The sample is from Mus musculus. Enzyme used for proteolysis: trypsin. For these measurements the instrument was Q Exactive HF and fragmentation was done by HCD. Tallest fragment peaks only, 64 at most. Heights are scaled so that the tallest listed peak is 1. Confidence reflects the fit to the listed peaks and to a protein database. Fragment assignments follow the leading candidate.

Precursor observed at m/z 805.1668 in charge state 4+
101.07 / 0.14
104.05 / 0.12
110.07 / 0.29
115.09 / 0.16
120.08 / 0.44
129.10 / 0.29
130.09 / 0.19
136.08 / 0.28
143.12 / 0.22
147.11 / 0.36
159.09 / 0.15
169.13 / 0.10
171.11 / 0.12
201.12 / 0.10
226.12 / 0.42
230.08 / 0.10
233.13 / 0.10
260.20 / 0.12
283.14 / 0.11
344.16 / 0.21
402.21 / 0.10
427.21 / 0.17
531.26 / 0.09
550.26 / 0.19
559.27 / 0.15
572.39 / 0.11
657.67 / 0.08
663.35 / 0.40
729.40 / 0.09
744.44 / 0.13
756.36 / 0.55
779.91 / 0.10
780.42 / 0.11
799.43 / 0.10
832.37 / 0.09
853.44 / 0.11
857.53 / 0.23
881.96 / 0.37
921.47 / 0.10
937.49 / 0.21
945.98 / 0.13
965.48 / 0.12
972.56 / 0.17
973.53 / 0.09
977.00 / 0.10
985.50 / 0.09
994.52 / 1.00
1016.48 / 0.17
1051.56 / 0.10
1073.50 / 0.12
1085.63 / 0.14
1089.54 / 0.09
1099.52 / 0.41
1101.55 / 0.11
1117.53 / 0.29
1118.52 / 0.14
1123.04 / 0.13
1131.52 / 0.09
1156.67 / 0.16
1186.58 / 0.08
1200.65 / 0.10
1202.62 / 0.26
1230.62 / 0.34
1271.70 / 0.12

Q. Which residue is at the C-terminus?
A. Lysine, written K.

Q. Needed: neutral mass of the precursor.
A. First m/z − 1.00728, then × 4: 3216.638 Da.

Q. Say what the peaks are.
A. 147.11 y1; 260.20 y2; 572.39 y5; 744.44 y7; 857.53 y8; 972.56 y9; 1085.63 y10; 1156.67 y11; 1271.70 y12; 729.40 y13++; 779.91 y14++; 853.44 y15++; 881.96 y16++; 945.98 y17++; 994.52 y18++; 663.35 y18+++; 230.08 b2; 756.36 b6; 427.21 b7++; 1016.48 b8; 1117.53 b9; 559.27 b9++; 1230.62 b10; 129.10 y1-H2O; 130.09 y1-NH3; 937.49 y17-NH3++; 985.50 y18-H2O++; 1099.52 b9-H2O; 550.26 b9-H2O++; 1089.54 a9; 1202.62 a10; 143.12 int(LG-CO); 171.11 int(LG); 226.12 int(PQ); 283.14 int(PQG); 531.26 int(PQGFT); 101.07 immonium Q; 120.08 immonium F; 136.08 immonium Y; 159.09 immonium W; 780.42 y14++ isotope

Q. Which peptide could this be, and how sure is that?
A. DNIRQEPYTLPQGFTWDALDLGDRGVLK (prob. 0.99)

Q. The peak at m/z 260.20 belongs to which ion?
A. m/z 260.20 is y2: the last 2 residues (LK), charge 1+.

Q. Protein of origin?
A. Glycylpeptide N-tetradecanoyltransferase 1 (Nmt1, O70310), residues 143 to 170.